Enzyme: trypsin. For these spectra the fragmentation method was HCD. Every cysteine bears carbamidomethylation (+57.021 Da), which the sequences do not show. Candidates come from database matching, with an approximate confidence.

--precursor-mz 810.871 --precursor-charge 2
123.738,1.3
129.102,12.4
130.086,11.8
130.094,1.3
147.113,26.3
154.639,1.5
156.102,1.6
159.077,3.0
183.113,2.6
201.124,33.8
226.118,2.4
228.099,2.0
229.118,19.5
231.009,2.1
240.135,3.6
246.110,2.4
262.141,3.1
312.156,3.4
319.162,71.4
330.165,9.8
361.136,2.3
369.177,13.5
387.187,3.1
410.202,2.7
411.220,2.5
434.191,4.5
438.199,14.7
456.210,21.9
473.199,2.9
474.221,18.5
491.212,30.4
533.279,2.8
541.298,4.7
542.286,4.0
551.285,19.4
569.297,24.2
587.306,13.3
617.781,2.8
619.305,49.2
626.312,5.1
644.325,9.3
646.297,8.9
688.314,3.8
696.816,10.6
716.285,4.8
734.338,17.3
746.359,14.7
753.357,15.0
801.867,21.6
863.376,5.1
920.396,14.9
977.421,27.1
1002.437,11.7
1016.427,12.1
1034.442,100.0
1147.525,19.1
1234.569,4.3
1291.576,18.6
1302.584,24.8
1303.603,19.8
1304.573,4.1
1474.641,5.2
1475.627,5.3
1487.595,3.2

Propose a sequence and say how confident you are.
N(deam)LTGSLGGGEDKGDGDK, 99%

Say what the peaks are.
129.102 = y1-H2O, 130.086 = y1-NH3, 147.113 = y1, 159.077 = int(TG), 201.124 = a2, 228.099 = int(TGS-H2O), 229.118 = b2, 246.110 = int(TGS), 262.141 = y2, 312.156 = b3-H2O, 319.162 = y3, 330.165 = b3, 369.177 = b4-H2O, 387.187 = b4, 434.191 = y4, 456.210 = b5-H2O, 473.199 = y5-H2O, 474.221 = b5, 491.212 = y5, 569.297 = b6-H2O, 587.306 = b6, 617.781 = y13²⁺, 619.305 = y6, 626.312 = b7-H2O, 644.325 = b7, 646.297 = y14²⁺, 696.816 = y15²⁺, 734.338 = y7, 753.357 = y16²⁺, 801.867 = precursor-H2O²⁺, 863.376 = y8, 920.396 = y9, 977.421 = y10, 1002.437 = b11, 1016.427 = y11-H2O, 1034.442 = y11, 1147.525 = y12, 1234.569 = y13, 1291.576 = y14, 1302.584 = b14, 1474.641 = b16